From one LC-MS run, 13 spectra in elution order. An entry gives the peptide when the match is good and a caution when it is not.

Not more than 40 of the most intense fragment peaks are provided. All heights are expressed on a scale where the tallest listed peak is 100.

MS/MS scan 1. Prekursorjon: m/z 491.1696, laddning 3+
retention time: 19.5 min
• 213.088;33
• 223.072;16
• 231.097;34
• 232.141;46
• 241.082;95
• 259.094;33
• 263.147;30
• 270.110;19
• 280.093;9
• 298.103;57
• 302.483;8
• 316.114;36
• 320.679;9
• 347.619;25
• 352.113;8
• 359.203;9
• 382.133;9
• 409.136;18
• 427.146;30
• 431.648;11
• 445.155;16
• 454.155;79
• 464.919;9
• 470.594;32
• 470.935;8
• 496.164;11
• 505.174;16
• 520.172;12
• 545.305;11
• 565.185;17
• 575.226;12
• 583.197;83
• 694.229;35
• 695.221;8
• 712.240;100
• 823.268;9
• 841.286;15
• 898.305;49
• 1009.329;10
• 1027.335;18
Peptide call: EEGEEGEEEC[Cysteinyl]GR 90%
Assigned peaks: y5 = 712.240, b2-H2O = 241.082, y4 = 583.197, y3 = 454.155, b3-H2O = 298.103, y7 = 898.305, y2 = 232.141, b3 = 316.114, y5-H2O = 694.229, a2 = 231.097, b2 = 259.094, b4-H2O = 427.146, y5-H2O++ = 347.619, y4-H2O = 565.185, y8-H2O++ = 505.174, b4 = 445.155, y6 = 841.286, y8-H2O = 1009.329, y6-H2O = 823.268

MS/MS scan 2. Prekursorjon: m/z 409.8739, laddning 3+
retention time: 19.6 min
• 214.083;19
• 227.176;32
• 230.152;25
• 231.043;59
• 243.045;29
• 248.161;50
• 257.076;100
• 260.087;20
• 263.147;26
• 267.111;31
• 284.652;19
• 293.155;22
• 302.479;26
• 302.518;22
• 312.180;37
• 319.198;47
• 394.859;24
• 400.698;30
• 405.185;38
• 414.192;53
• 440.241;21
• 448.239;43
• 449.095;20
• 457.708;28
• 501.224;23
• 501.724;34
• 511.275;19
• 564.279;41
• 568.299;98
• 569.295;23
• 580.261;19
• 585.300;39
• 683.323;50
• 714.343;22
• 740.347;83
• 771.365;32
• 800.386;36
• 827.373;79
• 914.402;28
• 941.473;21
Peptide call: ILSSSGDGAQHR 99%
Assigned peaks: y5 = 568.299, y7 = 740.347, y8 = 827.373, y8++ = 414.192, y6 = 683.323, y8-H2O++ = 405.185, y2 = 312.180, b2 = 227.176, y9++ = 457.708, y9 = 914.402, y10++ = 501.224, y3 = 440.241, internal SGD = 260.087, y4 = 511.275, y5++ = 284.652

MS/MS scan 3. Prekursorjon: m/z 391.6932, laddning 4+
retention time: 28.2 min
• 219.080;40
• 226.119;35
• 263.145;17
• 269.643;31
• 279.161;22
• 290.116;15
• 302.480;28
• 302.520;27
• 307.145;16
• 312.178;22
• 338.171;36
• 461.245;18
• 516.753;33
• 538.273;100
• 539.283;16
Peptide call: M[Oxidation]AAQPQFVHPEHR 98%
Assigned peaks: y4 = 538.273, b2 = 219.080, y5++ = 338.171, b3-CH4SO = 226.119, y8-NH3++ = 516.753, y4++ = 269.643, y2 = 312.178, y7++ = 461.245, b3 = 290.116

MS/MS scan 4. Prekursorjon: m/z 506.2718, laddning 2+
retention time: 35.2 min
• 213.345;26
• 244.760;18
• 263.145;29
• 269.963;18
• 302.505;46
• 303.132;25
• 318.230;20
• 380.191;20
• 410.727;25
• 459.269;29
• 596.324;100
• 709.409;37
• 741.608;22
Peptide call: SSQIHNLGR 80%; else something unlisted 20%
Assigned peaks: y5 = 596.324, y6 = 709.409, y4 = 459.269, b3 = 303.132, y7-NH3++ = 410.727

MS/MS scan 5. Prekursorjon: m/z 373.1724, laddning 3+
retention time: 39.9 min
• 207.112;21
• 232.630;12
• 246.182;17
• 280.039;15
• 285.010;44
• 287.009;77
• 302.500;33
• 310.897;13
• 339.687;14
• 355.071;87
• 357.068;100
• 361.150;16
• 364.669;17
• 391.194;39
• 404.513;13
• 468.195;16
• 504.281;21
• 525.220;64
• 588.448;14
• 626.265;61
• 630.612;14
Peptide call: FSSGITGC[Cysteinyl]VK 40%; else something unlisted 60%
Assigned peaks: y4 = 525.220, y5 = 626.265, a2 = 207.112, y2 = 246.182, b4-H2O = 361.150, y3 = 468.195

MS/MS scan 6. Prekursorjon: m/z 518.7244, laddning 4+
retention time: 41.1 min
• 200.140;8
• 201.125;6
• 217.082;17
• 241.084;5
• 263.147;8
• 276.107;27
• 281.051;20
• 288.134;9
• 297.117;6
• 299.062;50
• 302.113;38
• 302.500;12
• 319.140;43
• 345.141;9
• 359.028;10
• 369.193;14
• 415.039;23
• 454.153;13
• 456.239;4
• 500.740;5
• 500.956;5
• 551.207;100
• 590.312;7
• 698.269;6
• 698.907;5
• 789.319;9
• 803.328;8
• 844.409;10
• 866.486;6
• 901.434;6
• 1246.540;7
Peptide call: SEQLKEESEGEQFPGC[Cysteinyl]R 40%; else something unlisted 60%
Assigned peaks: y4 = 551.207, y4++ = 276.107, b2 = 217.082, y3 = 454.153, b7 = 844.409, b3 = 345.141, b11 = 1246.540, y5 = 698.269

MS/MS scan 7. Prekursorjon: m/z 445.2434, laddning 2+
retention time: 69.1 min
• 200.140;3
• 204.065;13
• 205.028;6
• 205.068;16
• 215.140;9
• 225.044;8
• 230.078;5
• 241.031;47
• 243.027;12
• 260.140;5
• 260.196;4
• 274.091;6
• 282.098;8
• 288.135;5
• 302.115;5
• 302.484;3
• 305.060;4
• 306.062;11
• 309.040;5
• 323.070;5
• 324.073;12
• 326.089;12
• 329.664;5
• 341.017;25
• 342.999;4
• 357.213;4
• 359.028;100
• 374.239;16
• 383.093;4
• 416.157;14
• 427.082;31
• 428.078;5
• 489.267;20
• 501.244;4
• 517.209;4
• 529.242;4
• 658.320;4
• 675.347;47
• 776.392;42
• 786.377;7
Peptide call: LTWDNLK 99%
Assigned peaks: y5 = 675.347, y6 = 776.392, y4 = 489.267, y3 = 374.239, internal WDN = 416.157, b2 = 215.140, y5-NH3++ = 329.664, y3-NH3 = 357.213, internal WDNL = 529.242, y5-NH3 = 658.320, y2 = 260.196

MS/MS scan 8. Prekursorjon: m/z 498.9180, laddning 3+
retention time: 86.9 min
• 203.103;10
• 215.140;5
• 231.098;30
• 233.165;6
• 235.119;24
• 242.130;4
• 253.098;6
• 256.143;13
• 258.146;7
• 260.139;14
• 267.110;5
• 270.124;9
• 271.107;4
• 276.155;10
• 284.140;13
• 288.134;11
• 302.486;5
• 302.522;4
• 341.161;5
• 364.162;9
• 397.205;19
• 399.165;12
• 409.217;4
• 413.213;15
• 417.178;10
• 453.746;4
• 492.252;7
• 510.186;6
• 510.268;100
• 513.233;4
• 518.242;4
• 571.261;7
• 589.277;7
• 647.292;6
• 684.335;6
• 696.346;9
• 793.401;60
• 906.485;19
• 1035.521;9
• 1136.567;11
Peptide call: ATWTELPWPHEK 99%
Assigned peaks: y4 = 510.268, y6 = 793.401, internal TE = 231.098, internal PH = 235.119, y6++ = 397.205, y7 = 906.485, y3 = 413.213, internal TW-CO = 260.139, internal PW-CO = 256.143, internal PW = 284.140, internal WTE-H2O = 399.165, internal TW = 288.134, y9 = 1136.567, internal TE-CO = 203.103, internal WTE = 417.178, y2 = 276.155, y8 = 1035.521, internal TW-H2O = 270.124, internal PHE = 364.162, y5 = 696.346, y4-H2O = 492.252, y2-H2O = 258.146, b6-H2O = 684.335, internal PWPHE = 647.292, b3-H2O = 341.161, internal HE = 267.110, y7++ = 453.746

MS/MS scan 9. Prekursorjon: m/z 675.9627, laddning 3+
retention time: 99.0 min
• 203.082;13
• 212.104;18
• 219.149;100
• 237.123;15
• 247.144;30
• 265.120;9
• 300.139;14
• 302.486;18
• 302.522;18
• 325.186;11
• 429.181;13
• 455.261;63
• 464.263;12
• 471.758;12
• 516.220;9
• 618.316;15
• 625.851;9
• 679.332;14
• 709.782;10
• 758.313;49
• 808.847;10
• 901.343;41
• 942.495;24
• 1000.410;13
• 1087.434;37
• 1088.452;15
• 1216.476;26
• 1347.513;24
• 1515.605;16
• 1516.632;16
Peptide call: FVYTPAMESVC[Cysteinyl]GYFHR 90%
Assigned peaks: a2 = 219.149, y12++ = 758.313, y6 = 901.343, y8 = 1087.434, b2 = 247.144, y9 = 1216.476, y10 = 1347.513, y12 = 1515.605, b6 = 679.332, internal PAM = 300.139, internal AM = 203.082, y7 = 1000.410, internal PAME = 429.181, y13++ = 808.847, y11++ = 709.782

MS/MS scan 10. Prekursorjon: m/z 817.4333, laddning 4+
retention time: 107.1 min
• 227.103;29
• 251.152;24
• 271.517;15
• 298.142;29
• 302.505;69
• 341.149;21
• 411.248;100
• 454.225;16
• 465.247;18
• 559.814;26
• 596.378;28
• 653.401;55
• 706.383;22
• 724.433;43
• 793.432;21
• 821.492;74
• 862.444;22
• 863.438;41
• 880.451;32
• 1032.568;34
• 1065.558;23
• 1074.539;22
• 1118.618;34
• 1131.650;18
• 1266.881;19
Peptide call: LHVDQLSSPWSPVVYHSTLPEAPAGPPVGVK isolated at M+2 90%
Assigned peaks: y9++ = 411.248, y9 = 821.492, y7 = 653.401, y8 = 724.433, b8-NH3 = 863.438, y12 = 1118.618, b8 = 880.451, internal PEA = 298.142, internal PE = 227.103, y6 = 596.378, y12++ = 559.814, b2 = 251.152, b6 = 706.383, b8-H2O = 862.444, b7 = 793.432, b4 = 465.247

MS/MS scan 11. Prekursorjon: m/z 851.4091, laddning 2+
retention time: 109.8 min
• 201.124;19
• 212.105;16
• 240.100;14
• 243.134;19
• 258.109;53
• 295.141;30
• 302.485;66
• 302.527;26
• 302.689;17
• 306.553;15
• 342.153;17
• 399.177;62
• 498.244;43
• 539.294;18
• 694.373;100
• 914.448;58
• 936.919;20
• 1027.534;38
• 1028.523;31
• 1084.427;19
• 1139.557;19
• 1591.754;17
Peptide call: EGAMSAQLGYPVVGWH 90%
Assigned peaks: y6 = 694.373, y3 = 399.177, y8 = 914.448, b3 = 258.109, y4 = 498.244, y9 = 1027.534, internal PVVGW = 539.294, y2 = 342.153, b3-H2O = 240.100

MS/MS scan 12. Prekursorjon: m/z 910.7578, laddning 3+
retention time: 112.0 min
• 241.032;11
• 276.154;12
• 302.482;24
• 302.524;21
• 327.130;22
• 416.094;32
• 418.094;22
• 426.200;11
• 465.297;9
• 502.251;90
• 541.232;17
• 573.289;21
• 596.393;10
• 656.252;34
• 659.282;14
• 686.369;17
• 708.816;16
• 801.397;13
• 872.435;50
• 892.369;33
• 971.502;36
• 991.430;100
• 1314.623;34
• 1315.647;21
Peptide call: KGEQC[Cysteinyl]NIVPDNVDDIVADLAPEEK 35%; else something unlisted 65%
Assigned peaks: b8 = 991.430, y4 = 502.251, y8 = 872.435, y9 = 971.502, internal PDNVDD = 656.252, y12 = 1314.623, b7 = 892.369, internal PDN = 327.130, y5 = 573.289, y6 = 686.369, b12++ = 708.816, b11++ = 659.282, y7 = 801.397, y2 = 276.154, b4-NH3 = 426.200

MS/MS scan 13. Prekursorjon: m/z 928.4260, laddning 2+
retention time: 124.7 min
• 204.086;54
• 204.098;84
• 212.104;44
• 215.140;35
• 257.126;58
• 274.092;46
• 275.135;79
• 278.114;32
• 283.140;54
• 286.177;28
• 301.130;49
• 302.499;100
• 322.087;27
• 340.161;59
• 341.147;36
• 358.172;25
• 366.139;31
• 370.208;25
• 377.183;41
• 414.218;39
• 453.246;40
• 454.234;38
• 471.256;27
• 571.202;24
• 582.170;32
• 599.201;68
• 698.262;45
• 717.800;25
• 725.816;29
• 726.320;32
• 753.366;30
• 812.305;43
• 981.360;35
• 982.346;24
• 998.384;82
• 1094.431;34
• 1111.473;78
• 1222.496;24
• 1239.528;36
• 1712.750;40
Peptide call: VC[Cysteinyl]NYVNWIQQTIAAN 90%
Assigned peaks: y2 = 204.098, b7 = 998.384, y3 = 275.135, b8 = 1111.473, b4 = 599.201, internal QQT-H2O = 340.161, y3-H2O = 257.126, internal NW = 301.130, b5 = 698.262, b6 = 812.305, internal NYV = 377.183, b9 = 1239.528, internal TI = 215.140, b7-NH3 = 981.360, b8-NH3 = 1094.431, internal NY = 278.114, b4-NH3 = 582.170, internal TIA = 286.177, y5-H2O = 471.256, b2 = 322.087, internal QQT = 358.172, y4-H2O = 370.208, b9-NH3 = 1222.496, a4 = 571.202

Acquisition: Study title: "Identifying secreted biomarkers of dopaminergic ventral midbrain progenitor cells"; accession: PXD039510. Source organism: Homo sapiens. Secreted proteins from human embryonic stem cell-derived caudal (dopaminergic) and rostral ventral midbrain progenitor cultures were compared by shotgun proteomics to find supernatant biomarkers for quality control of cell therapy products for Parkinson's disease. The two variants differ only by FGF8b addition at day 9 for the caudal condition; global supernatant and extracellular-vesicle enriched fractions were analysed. Recorded for this sample: method: label-free LC-MS/MS, Q Exactive HF-X. Digestion: trypsin. Fragmentation: HCD.